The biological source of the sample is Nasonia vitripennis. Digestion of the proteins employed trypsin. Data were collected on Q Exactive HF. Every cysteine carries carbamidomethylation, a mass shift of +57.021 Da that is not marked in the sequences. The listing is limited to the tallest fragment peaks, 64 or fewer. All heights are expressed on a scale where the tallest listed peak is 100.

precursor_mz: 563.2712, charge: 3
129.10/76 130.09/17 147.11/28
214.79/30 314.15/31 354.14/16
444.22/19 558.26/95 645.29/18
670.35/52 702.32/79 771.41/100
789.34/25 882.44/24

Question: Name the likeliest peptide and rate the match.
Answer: RDTANSGSQTSEHVAK
Confidence in the match: 99%

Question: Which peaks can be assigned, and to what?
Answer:
ion	m/z
y1	147.11
y6	670.35
y7	771.41
b4	444.22
b5	558.26
b6	645.29
b7	702.32
b8	789.34
y1-18	129.10
y1-17	130.09
y8-17	882.44
b6-18^2+	314.15
SEH internal	354.14

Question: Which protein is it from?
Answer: 15-hydroxyprostaglandin dehydrogenase [NAD(+)] (100122548, A0A7M7H9I1), residues 209 to 224.

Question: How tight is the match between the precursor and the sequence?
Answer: We calculate m/z 563.2713, so the error is -0.2 ppm.